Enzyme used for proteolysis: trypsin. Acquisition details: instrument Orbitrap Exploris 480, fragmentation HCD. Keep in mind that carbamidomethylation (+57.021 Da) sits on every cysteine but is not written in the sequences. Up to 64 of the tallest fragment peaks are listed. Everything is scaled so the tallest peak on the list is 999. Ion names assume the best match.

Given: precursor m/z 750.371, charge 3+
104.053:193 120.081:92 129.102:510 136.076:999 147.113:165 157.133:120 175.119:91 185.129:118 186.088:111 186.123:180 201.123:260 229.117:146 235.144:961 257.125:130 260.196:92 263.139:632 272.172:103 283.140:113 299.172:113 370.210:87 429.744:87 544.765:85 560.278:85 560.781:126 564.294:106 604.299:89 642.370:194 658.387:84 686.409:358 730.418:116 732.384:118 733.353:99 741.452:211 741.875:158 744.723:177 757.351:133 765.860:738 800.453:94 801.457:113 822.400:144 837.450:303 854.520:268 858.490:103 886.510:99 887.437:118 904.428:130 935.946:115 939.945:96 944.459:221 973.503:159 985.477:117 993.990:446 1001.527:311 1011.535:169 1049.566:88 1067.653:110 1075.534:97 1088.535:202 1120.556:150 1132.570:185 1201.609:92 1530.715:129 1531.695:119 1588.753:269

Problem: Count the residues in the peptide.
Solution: The peptide is 20 residues long.

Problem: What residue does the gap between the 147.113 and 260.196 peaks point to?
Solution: For a gap of 113.083, the match is leucine or isoleucine (L/I), with residue mass 113.084.

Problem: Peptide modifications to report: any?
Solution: No reportable modification.

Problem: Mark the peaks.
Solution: 104.053 -> imm M; 129.102 -> y(1)-H2O; 136.076 -> imm Y; 147.113 -> y(1); 186.123 -> int(GK); 201.123 -> int(EV-CO); 229.117 -> int(EV); 235.144 -> a(2); 260.196 -> y(2); 263.139 -> b(2); 686.409 -> y(6); 800.453 -> y(7); 887.437 -> y(16)++; 935.946 -> y(17)-NH3++; 944.459 -> y(17)++; 985.477 -> y(18)-NH3++; 993.990 -> y(18)++; 1001.527 -> y(9); 1075.534 -> y(19)++; 1132.570 -> y(10); 1588.753 -> y(14)

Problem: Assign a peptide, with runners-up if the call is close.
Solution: VYVNGKPNNMMSNNPTEVLK (confidence 0.99)

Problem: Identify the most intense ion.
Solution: The identity of the m/z 136.076 peak is imm Y: the immonium ion of tyrosine.